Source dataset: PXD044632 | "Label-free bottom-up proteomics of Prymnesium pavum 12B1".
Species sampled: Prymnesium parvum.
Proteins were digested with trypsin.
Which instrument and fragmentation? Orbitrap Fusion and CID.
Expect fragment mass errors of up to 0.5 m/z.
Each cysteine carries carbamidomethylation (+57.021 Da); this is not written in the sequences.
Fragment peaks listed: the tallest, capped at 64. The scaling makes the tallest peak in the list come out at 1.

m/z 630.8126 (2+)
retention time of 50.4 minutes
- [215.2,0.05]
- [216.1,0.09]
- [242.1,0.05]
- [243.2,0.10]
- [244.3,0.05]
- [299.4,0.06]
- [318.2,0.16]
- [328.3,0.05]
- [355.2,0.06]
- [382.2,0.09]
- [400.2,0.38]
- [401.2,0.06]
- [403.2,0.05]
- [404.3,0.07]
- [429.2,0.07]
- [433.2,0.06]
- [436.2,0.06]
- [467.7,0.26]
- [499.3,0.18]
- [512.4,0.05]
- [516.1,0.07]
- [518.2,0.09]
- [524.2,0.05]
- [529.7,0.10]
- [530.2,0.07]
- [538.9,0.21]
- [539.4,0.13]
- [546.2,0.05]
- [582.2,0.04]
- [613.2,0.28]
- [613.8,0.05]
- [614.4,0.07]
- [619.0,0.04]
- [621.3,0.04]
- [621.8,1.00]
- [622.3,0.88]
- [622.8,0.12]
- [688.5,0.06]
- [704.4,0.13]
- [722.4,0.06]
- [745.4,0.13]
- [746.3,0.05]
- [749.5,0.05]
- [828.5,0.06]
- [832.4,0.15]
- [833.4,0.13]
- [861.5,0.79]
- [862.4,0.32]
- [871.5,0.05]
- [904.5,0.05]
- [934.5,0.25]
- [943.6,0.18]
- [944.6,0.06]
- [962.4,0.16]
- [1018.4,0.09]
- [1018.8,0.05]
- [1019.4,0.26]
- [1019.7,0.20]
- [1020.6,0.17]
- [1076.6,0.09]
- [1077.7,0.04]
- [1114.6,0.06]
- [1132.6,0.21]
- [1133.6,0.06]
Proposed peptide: ALNTPMDAASAAK
Probability: 99%
Elemental formula: C52H89N15O19S
Theoretical neutral mass: 1259.6180 Da
Mass error: -5.8 ppm
Matched intensity: 36%
From protein: glucan 1,4-alpha-glucosidase (AB1Y20_008508, A0AB34IUR5)
Protein positions: 424-436
Protein's organism: Prymnesium parvum
Measured neutral mass: 1259.611 Da
Order not fixed by the main ion series: A1-L2, P5-D7, A8-A12
Identified fragments: {"b4-H2O": 382.2, "b4": 400.2, "b4 13C": 401.2, "y5-H2O": 429.2, "y6": 518.2, "y11++": 538.9, "precursor-H2O++": 621.8, "y9": 861.5, "y9 13C": 862.4, "y10": 962.4, "y11": 1076.6, "y11 13C": 1077.7, "b12": 1114.6}